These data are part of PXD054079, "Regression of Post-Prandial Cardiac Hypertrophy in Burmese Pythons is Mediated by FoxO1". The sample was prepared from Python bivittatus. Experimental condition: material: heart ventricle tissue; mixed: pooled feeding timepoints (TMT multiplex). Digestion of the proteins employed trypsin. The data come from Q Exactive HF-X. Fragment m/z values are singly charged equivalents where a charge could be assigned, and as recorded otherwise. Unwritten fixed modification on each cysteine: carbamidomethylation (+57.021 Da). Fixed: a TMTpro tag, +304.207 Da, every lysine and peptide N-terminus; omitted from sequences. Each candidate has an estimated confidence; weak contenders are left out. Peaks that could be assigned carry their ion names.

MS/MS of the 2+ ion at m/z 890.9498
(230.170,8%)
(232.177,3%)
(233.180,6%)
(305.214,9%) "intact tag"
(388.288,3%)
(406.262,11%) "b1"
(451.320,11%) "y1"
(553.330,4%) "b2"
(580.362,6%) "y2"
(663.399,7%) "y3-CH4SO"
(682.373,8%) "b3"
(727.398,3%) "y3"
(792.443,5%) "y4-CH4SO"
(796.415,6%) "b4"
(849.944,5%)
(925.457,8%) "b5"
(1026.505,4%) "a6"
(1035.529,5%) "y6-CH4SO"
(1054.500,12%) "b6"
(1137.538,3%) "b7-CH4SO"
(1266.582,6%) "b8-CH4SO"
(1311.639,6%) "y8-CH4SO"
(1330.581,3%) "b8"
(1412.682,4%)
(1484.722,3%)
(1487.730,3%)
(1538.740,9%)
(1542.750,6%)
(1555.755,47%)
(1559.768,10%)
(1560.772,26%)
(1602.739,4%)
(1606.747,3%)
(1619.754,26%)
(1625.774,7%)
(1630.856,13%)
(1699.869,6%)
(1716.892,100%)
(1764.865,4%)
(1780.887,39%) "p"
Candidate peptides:
1. TFENEEM[+15.9949]EK (prob. 0.99)
PTMs: oxidation on M7
Chemical formula: C64[13C]14H123N13[15N]4O27S
Bonds covered: 8 of 8
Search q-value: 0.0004
Organism: Python bivittatus
Observed mass: 1779.885 Da
Residues the ladder does not order: none